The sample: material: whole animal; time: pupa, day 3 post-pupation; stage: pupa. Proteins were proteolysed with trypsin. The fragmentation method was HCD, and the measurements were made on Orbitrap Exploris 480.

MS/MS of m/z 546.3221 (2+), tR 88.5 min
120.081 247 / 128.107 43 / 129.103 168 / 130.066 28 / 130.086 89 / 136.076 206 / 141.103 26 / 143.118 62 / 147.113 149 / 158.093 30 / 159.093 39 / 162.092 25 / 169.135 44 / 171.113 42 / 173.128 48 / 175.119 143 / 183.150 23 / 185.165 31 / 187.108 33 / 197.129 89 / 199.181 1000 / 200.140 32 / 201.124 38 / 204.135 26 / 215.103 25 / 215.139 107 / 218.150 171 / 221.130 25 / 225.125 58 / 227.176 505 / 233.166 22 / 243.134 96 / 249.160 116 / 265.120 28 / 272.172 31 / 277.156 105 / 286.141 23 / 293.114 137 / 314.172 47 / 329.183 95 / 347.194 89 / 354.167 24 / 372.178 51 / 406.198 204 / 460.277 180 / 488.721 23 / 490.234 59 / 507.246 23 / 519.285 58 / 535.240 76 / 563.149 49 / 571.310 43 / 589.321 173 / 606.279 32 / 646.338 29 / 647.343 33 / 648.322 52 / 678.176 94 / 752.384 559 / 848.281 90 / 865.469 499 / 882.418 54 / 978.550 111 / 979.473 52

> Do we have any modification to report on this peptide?
No modifications to list.

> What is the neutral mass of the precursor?
The m/z less the proton mass (1.00728), all multiplied by 2, is 1090.630 Da.

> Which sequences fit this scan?
* LLIYELEAK: confident

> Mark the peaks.
- y1 +K, 147.113
- y2 +A, 218.150
- y3 +E, 347.194
- y4 +L, 460.277
- y5 +E, 589.321
- y6 +Y, 752.384
- y7 +I, 865.469
- y8 +L, 978.550
- b2 +LL, 227.176
- y1-H2O, 129.103
- y1-NH3, 130.086
- y2-H2O, 200.140
- y2-NH3, 201.124
- y3-H2O, 329.183
- y5-H2O, 571.310
- a2, 199.181
- internal-EL-CO, 215.139
- internal-EL-H2O, 225.125
- internal-EL, 243.134
- internal-IY-CO, 249.160
- internal-YE-CO, 265.120
- internal-IY, 277.156
- internal-YE, 293.114
- internal-LEA, 314.172
- internal-ELE-H2O, 354.167
- internal-ELE, 372.178
- internal-IYE, 406.198
- internal-LIYE, 519.285
- internal-YELE, 535.240
- imm(Y), 136.076

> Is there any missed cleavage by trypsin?
No site was missed.

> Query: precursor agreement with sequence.
The expected m/z is 546.3210, making the error +2.0 ppm.

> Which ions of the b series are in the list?
b2.